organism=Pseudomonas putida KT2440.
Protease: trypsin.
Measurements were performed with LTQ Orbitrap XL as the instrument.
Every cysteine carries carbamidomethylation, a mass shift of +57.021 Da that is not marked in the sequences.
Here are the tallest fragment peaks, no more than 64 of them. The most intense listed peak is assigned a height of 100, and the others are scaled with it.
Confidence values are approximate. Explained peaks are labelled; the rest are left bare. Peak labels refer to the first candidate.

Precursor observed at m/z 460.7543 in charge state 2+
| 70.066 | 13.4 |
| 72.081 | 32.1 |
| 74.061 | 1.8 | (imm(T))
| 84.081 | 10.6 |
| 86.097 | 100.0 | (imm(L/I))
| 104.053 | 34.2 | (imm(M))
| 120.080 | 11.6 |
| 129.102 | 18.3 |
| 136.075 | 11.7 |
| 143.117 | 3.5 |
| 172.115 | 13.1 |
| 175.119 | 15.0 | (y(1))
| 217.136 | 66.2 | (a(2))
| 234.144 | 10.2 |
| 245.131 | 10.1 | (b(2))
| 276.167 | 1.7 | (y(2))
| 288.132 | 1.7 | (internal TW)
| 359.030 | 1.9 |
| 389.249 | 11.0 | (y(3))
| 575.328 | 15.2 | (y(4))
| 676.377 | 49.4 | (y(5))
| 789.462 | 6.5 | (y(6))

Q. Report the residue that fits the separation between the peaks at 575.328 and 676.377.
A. The distance between the peaks is 101.049, which fits the residue mass of threonine (T), 101.048.

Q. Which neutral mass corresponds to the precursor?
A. 919.494 Da = 2 × (m/z − 1.00728).

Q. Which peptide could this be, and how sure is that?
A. {"MLTWLTR": "99%"}

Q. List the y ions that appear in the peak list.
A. y1, y2, y3, y4, y5 and y6.

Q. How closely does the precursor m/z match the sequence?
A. Theory gives m/z 460.7548; the error is then -1.0 ppm.